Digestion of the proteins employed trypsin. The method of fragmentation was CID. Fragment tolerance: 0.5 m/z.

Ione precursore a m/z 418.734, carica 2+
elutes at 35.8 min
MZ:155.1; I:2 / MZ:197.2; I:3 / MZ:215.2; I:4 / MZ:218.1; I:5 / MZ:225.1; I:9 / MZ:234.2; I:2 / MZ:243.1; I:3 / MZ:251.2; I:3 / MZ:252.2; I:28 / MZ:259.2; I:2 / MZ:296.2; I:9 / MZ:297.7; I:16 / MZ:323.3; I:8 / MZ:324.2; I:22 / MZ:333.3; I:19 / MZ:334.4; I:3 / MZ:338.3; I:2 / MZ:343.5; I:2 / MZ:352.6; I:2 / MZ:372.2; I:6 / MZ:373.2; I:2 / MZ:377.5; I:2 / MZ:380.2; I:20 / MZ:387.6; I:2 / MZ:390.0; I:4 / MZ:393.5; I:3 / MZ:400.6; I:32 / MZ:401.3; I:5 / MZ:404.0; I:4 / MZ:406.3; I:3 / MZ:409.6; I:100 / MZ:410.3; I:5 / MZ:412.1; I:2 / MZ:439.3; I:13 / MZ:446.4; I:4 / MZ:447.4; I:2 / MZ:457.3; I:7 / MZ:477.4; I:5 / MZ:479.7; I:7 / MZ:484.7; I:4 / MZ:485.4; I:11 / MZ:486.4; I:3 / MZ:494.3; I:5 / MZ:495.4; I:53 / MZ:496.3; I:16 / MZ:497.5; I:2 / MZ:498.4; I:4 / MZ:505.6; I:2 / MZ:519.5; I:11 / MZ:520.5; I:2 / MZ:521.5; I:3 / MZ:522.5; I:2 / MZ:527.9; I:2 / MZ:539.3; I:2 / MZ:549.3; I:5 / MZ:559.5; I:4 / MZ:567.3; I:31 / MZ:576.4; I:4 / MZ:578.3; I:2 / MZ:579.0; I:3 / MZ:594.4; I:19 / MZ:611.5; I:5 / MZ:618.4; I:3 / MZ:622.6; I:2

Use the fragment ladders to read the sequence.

In neutral form, the 2+ precursor at m/z 418.734 has a mass of 835.453 Da.

y ladder, starting at 19.018 for water plus a proton, read from the C-terminus:
y ion 155.1: +136.1 = an unresolved gap
y ion 252.2: +97.1 = P
y ion 323.3: +71.1 = A
y ion 380.2: +56.9 = G
y ion 495.4: +115.2 = D
y ion 594.4: +99.0 = V
Last y ion to whole peptide (MH+): 242.1 = a gap consistent with E + L/I, or K/Q + N

b series, N-terminal end first, starting from the mass of a proton (1.007):
b2 243.1: +242.1 = a gap consistent with E + L/I, or K/Q + N
b4 457.3: +214.2 = a gap consistent with D + V, or L/I + T

Partial sequence: <242.1>VDGAP<136.1>.

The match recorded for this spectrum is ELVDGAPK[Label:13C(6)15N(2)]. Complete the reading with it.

EL accounts for the 242.1 gap (calc. 242.127).
K[Label:13C(6)15N(2)] accounts for the 136.1 gap (calc. 136.109).
Calculated mass 835.453 Da; observed 835.453 Da.

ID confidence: 0.99
Assigned peaks: [(409.6, "parent-H2O 2+"), (495.4, "y5"), (567.3, "b6-H2O"), (252.2, "y2"), (324.2, "b3-H2O"), (380.2, "y4"), (594.4, "y6"), (297.7, "y6 2+"), (439.3, "b4-H2O"), (225.1, "b2-H2O"), (323.3, "y3"), (457.3, "b4"), (477.4, "y5-H2O"), (576.4, "y6-H2O"), (215.2, "a2"), (243.1, "b2"), (155.1, "y1"), (234.2, "y2-H2O")]